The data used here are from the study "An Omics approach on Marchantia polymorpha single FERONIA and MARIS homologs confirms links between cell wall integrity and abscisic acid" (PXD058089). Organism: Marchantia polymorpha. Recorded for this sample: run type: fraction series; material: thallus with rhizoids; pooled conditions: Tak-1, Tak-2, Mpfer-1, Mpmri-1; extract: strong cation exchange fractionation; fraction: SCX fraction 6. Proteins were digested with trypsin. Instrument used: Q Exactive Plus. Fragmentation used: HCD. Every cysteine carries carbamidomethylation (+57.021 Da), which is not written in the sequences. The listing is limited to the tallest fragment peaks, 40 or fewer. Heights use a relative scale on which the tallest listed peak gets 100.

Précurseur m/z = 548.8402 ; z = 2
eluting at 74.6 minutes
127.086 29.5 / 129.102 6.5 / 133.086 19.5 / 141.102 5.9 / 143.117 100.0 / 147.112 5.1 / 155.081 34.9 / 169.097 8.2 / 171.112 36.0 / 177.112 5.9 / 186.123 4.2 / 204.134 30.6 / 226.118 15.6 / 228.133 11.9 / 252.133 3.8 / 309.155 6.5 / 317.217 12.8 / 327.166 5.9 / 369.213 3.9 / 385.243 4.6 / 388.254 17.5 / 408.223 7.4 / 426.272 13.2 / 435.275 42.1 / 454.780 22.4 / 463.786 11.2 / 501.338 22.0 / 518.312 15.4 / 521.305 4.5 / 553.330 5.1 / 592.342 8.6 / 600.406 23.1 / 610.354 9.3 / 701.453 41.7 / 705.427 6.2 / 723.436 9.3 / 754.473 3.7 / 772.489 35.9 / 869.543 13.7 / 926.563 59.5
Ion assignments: 147.112 is y1, 204.134 is y2, 317.217 is y3, 388.254 is y4, 501.338 is y5, 600.406 is y6, 701.453 is y7, 772.489 is y8, 869.543 is y9, 435.275 is y9^2, 926.563 is y10, 463.786 is y10^2, 171.112 is b2, 228.133 is b3, 129.102 is y1-H2O, 186.123 is y2-H2O, 754.473 is y8-H2O, 426.272 is y9-H2O^2, 454.780 is y10-H2O^2, 143.117 is a2, 127.086 is int GP-CO, 141.102 is int PA-CO, 155.081 is int GP, 169.097 is int PA, 226.118 is int GPA, 327.166 is int GPAT, 369.213 is int PATV, 385.243 is int ATVL, 553.330 is int PATVLA
First choice: AVGPATVLAIGK (very strong)
Chemical formula: C50H89N13O14
Theoretical neutral mass: 1095.6652 Da
Precursor mass error: +0.6 ppm
Explained intensity: 87%
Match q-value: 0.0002
Neutral mass: 1095.666 Da
Residues whose order the peaks leave open: A1-V2